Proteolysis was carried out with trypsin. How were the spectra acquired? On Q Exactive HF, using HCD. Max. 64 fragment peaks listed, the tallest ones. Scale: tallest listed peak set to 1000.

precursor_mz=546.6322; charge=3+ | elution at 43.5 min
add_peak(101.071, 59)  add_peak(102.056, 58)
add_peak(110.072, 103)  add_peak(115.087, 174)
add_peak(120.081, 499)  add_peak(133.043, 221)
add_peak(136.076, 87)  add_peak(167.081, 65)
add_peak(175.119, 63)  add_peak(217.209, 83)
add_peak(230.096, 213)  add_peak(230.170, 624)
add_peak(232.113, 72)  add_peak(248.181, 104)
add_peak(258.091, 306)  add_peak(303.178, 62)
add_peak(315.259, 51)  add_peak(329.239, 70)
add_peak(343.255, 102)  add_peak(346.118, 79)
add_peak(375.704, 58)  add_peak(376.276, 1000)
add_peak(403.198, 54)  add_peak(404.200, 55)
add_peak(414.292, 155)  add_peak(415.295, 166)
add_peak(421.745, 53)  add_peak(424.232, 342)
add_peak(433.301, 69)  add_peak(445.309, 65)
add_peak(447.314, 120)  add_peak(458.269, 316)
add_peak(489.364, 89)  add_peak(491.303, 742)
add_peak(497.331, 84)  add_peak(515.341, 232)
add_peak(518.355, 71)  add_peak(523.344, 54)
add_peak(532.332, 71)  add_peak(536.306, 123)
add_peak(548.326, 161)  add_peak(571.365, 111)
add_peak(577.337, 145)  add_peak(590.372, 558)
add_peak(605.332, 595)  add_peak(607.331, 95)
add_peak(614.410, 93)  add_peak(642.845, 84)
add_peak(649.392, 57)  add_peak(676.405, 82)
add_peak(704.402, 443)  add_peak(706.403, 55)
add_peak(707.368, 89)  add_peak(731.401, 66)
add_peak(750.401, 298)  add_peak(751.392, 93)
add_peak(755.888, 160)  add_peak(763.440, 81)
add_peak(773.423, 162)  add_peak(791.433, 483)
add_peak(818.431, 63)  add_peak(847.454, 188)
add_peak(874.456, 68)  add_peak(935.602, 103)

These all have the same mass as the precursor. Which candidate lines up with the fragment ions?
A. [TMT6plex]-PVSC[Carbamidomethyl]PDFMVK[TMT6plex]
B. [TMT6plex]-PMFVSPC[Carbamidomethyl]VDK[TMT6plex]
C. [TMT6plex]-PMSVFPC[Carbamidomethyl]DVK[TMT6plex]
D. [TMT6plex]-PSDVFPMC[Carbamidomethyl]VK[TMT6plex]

Answer B: [TMT6plex]-PMFVSPC[Carbamidomethyl]VDK[TMT6plex].

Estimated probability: 0.99
Fragment annotation:
* 376.276 = y1 +K[TMT6plex]
* 491.303 = y2 +D
* 590.372 = y3 +V
* 750.401 = y4 +C[Carbamidomethyl]
* 375.704 = y4^2+
* 847.454 = y5 +P
* 424.232 = y5^2+
* 458.269 = b2 +[TMT6plex]-PM
* 605.332 = b3 +F
* 704.402 = b4 +V
* 791.433 = b5 +S
* 773.423 = b5-H2O
* 577.337 = a3
* 676.405 = a4
* 763.440 = a5
* 230.096 = int(PC[Carbamidomethyl]-CO)
* 258.091 = int(PC[Carbamidomethyl])
* 120.081 = F immonium
* 133.043 = C(cam) immonium
* 230.170 = cleaved tag